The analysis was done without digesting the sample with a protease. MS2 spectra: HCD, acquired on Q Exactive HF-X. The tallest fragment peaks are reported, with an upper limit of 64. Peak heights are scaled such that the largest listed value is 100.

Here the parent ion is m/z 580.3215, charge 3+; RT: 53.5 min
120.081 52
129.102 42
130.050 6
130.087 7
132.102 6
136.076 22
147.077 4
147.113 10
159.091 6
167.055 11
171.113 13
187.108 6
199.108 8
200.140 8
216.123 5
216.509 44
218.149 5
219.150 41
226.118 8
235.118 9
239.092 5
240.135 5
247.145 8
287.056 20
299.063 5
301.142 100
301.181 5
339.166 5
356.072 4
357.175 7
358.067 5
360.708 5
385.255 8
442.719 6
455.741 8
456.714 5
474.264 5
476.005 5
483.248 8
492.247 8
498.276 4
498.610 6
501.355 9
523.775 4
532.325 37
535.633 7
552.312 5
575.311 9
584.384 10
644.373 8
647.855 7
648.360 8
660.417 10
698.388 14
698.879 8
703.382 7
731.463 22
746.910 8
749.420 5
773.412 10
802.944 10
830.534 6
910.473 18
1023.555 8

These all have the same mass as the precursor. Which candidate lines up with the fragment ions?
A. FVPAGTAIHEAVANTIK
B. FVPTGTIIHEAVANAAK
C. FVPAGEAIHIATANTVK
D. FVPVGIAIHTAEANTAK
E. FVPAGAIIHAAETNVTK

B

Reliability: 99%
Identified fragments: 120.081: F immonium, 129.102: y1-18, 219.150: a2, 910.473: y9, 698.388: y14^2+, 147.113: y1, 773.412: y8, 200.140: y2-18, 455.741: y9^2+, 648.360: y13^2+ 13C, 746.910: y15^2+, 644.373: y7, 1023.555: y10, 247.145: b2, 647.855: y13^2+, 357.175: PTGT internal, 130.087: y1-17, 498.610: y15^3+ 13C, 474.264: y5, 218.149: y2, 498.276: y15^3+